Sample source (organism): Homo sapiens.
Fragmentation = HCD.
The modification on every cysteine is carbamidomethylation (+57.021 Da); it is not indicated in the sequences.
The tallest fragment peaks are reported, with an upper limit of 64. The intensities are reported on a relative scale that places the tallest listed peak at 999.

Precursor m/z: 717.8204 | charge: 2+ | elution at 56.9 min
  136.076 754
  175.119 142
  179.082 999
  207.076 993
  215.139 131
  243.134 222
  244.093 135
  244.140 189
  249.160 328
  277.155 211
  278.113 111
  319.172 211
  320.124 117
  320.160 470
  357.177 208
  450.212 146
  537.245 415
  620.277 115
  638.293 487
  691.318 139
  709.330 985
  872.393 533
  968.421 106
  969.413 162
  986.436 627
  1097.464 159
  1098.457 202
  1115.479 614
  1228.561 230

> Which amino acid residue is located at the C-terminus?
R, arginine.

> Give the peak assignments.
179.082 a1+, 207.076 b1+, 709.330 y7+, 136.076 imm Y, 986.436 y9+, 1115.479 y10+, 872.393 y8+, 638.293 y6+, 320.160 b2+, 537.245 y5+, 1228.561 y11+, 243.134 internal LE, 319.172 y3+, 357.177 internal LEN, 1098.457 b9-H2O+, 244.140 y2-H2O+, 969.413 y9-NH3+, 1097.464 y10-H2O+, 450.212 y4+, 175.119 y1+, 691.318 y7-H2O+, 244.093 internal EN, 215.139 internal LE-CO, 620.277 y6-H2O+, 278.113 internal NY, 968.421 y9-H2O+

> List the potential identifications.
(+43.01)-YLENYATSMGSR (0.99)

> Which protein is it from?
T-complex protein 1 subunit alpha (TCP1, P17987), residues 422 to 433.